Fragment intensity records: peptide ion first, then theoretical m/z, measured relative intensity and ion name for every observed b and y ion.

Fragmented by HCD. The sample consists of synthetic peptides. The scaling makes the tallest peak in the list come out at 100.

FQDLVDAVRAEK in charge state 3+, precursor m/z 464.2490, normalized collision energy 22
147.113 2% (y1)
276.134 20% (b2)
337.203 5% (y6++)
391.161 4% (b3)
394.717 4% (y7++)
444.251 9% (y8++)
500.793 10% (y9++)
503.294 1% (y4)
504.245 1% (b4)
558.296 100% (b10++)
558.306 100% (y10++)
602.362 1% (y5)
622.336 20% (y11++)
673.399 2% (y6)
718.341 1% (b6)
788.426 6% (y7)
887.495 3% (y8)

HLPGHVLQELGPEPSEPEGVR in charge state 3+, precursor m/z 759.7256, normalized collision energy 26
175.119 6% (y1)
251.150 53% (b2)
271.645 3% (b5++)
435.719 37% (y8++)
441.751 29% (b8++)
506.272 79% (b9++)
542.283 5% (b5)
557.304 27% (y5)
562.814 46% (b10++)
577.278 23% (y11++)
591.325 42% (b11++)
633.820 4% (y12++)
641.352 10% (b6)
704.373 27% (b13++)
754.436 18% (b7)
870.432 100% (y8)
1011.537 19% (b9)
1014.013 46% (y19++)
1096.527 59% (y10)
1124.621 25% (b10)
1153.548 70% (y11)
1181.643 34% (b11)
1266.632 11% (y12)
1395.675 4% (y13)

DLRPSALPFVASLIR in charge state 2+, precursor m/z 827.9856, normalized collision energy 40
175.119 32% (y1)
229.118 8% (b2)
288.203 8% (y2)
377.216 1% (b7++)
385.219 24% (b3)
425.743 11% (b8++)
488.319 1% (y4)
499.277 3% (b9++)
508.319 3% (y9++)
548.811 3% (b10++)
559.356 3% (y5)
584.330 3% (b11++)
640.341 5% (b6)
658.425 1% (y6)
713.930 5% (y13++)
753.425 22% (b7)
770.472 100% (y14++)
805.493 3% (y7)
902.546 42% (y8)
997.547 16% (b9)
1015.630 8% (y9)
1086.667 6% (y10)
1096.615 3% (b10)
1167.652 1% (b11)
1173.699 8% (y11)
1254.684 5% (b12)
1270.752 75% (y12)
1367.768 4% (b13)
1480.852 1% (b14)

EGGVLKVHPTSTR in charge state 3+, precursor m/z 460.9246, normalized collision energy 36
175.119 10% (y1)
187.071 2% (b2)
244.093 3% (b3)
276.167 3% (y2)
281.153 29% (y5++)
343.161 2% (b4)
349.683 15% (y6++)
363.199 19% (y3)
399.217 3% (y7++)
463.264 9% (y8++)
464.246 43% (y4)
519.806 11% (y9++)
561.299 100% (y5)
597.851 1% (y11++)
626.362 3% (y12++)
683.409 2% (b7)
698.358 27% (y6)
797.426 18% (y7)
925.521 5% (y8)
1038.605 1% (y9)

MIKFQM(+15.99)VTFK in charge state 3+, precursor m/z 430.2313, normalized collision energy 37
147.113 100% (y1)
245.132 8% (b2)
294.181 41% (y2)
395.229 32% (y3)
494.297 21% (y4)
641.333 6% (y5)
648.354 26% (b5)
769.391 6% (y6)
916.460 15% (y7)